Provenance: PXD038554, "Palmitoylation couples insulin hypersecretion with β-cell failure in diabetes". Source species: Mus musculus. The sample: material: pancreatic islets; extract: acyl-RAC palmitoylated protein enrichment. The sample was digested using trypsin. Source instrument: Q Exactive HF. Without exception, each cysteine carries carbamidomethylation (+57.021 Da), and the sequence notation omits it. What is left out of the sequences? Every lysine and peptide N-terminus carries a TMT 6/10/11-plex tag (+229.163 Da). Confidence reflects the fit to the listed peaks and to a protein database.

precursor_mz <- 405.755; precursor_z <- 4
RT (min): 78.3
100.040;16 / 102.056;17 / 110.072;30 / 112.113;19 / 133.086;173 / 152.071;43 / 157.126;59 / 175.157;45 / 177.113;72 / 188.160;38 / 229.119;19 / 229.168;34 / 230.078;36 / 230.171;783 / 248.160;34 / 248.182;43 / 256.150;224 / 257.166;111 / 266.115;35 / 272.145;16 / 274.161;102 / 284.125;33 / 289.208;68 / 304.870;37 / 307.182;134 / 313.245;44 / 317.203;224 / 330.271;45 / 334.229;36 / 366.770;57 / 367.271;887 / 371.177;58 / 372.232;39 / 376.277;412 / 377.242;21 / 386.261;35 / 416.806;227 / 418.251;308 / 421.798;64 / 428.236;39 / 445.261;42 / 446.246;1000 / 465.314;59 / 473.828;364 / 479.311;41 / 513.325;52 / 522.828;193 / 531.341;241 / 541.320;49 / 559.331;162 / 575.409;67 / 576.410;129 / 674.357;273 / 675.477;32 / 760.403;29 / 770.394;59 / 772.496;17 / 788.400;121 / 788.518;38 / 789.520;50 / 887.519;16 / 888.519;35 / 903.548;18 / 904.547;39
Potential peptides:
#1 SEIDNVKK (prob. 0.99)
Chemical formula: C63[13C]12H129N14[15N]3O21
Calculated monoisotopic mass: 1618.9863 Da
Explained intensity: 71%
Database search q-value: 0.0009
Residues whose order the peaks leave open: none
Fragment matches:
y1	376.277
y2^2	367.271
y3^2	416.806
y4^2	473.828
y5^2	531.341
b1	317.203
b2	446.246
b3	559.331
b4	674.357
b5	788.400
y4-NH3^2	465.314
y5-NH3^2	522.828
b2-H2O	428.236
b3-H2O	541.320
b5-H2O	770.394
a1	289.208
a2	418.251
a5	760.403
internal-ID	229.119
internal-DN	230.078
imm(E)	102.056
whole tag	230.171